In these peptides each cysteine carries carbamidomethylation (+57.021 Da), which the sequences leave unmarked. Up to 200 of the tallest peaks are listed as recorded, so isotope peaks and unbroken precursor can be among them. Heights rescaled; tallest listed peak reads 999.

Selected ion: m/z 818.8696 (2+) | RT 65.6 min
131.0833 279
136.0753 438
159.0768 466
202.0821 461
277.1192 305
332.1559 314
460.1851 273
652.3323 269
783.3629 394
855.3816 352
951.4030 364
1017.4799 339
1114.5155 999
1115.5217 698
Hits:
1. SASNYPAYMDNYLK 75%
2. SANSYPAYMDNYLK 15%
The fragments do not clearly separate these candidates.
Precursor neutral mass: 1635.725 Da
Assignments (top candidate):
y9	1114.5155
y9 iso1	1115.5217
b2	159.0768
int. SN	202.0821
Y immonium	136.0753
y6	783.3629
y8	1017.4799
a2	131.0833
y5	652.3323

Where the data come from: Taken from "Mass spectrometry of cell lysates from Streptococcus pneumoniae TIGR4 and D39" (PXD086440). Species in the dataset: Streptococcus pneumoniae TIGR4 and Streptococcus pneumoniae D39. Experimental condition: strain: D39; genotype: wild type; material: cell lysate; extract: size-exclusion fractions 4-5, >10 kDa, SDS-PAGE band. The peptides come from proteins digested with trypsin. The instrument used was Q Exactive HF.